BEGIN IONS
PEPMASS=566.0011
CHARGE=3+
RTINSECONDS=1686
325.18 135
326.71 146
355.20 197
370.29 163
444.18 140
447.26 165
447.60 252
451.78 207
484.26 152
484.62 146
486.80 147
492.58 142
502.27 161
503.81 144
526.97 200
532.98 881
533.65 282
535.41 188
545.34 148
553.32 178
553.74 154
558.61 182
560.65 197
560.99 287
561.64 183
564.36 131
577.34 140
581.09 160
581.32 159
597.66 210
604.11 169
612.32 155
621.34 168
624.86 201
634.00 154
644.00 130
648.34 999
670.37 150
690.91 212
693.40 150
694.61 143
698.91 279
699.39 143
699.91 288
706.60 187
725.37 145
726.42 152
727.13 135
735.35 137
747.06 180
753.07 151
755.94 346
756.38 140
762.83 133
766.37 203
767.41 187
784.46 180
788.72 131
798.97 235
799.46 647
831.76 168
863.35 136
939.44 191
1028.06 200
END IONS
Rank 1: VSLGKLVLTHPEKFQ, 60%
Assignments: 648.34: y5, 532.98: y14+++, 698.91: y12++, 798.97: y14++, 564.36: b11-H2O++

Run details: Species of origin: Mus musculus. The sample: material: liver; extract: endogenous peptide extract. No protease digestion was performed before the peptides were measured. Mass spectrometer used: timsTOF HT.